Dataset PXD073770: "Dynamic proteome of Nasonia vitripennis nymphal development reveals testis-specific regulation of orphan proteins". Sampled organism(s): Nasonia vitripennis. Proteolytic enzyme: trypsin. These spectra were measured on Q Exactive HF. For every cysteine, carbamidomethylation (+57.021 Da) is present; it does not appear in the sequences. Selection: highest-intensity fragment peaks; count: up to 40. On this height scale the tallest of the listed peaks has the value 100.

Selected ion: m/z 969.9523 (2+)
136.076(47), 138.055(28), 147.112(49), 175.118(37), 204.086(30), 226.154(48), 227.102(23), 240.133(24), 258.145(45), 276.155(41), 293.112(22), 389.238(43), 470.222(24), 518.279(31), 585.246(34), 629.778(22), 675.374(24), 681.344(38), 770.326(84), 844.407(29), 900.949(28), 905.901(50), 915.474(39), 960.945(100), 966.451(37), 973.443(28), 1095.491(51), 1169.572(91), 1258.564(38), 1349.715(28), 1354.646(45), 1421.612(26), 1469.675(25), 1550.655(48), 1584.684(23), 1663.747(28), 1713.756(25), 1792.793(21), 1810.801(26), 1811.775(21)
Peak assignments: [(147.112, "y(1)"), (276.155, "y(2)"), (389.238, "y(3)"), (518.279, "y(4)"), (681.344, "y(5)"), (844.407, "y(6)"), (973.443, "y(7)"), (1169.572, "y(9)"), (1354.646, "y(12)"), (1469.675, "y(13)"), (1584.684, "y(14)"), (1713.756, "y(15)"), (1810.801, "y(16)"), (905.901, "y(16) 2+"), (226.154, "b(2)"), (470.222, "b(4)"), (585.246, "b(5)"), (770.326, "b(8)"), (966.451, "b(10)"), (1095.491, "b(11)"), (1258.564, "b(12)"), (629.778, "b(12) 2+"), (1421.612, "b(13)"), (1550.655, "b(14)"), (1663.747, "b(15)"), (1792.793, "b(16)"), (258.145, "y(2)-H2O"), (960.945, "p-H2O 2+"), (227.102, "PE internal"), (293.112, "EY internal"), (136.076, "imm(Y)")]
Best candidate: KPEDDGGAPVEYYEIEK 99%
Mods: none
Calculated mass: 1937.8895 Da
Precursor error: +0.3 ppm
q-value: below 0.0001
Order taken from the database: G6-A8, P9-V10